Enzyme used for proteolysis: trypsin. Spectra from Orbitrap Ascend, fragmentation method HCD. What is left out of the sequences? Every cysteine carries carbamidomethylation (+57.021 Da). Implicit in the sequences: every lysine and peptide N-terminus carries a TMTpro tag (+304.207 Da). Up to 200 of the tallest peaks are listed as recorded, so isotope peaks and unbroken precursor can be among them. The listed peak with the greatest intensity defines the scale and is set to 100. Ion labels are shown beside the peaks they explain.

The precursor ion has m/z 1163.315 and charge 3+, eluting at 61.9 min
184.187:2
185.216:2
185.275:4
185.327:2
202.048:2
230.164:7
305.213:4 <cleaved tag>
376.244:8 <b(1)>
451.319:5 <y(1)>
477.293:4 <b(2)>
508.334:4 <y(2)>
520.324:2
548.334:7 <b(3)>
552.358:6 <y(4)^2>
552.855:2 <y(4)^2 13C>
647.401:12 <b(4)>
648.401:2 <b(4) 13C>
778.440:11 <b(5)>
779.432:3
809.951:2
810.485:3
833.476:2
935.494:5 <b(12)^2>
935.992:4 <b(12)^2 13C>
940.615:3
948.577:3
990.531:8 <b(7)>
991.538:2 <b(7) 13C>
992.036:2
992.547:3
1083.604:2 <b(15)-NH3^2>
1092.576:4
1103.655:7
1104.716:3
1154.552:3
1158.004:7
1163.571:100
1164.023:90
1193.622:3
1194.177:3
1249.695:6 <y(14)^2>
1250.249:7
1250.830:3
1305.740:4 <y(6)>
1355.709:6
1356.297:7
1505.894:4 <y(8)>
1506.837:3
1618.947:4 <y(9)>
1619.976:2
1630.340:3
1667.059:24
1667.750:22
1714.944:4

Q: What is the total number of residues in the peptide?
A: Peptide length = 21 residues.

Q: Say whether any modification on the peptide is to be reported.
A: Nope.

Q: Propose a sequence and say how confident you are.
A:
1. ATAVMPDGQFKDISLSDYKGK - confident, 99%

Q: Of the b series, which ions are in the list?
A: b1, b2, b3, b4, b5, b7 and b12.

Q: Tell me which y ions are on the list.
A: y1, y2, y4, y6, y8, y9 and y14.

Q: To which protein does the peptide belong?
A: Peroxiredoxin-1 (PRDX1, Q06830, Homo sapiens), residues 17 to 37.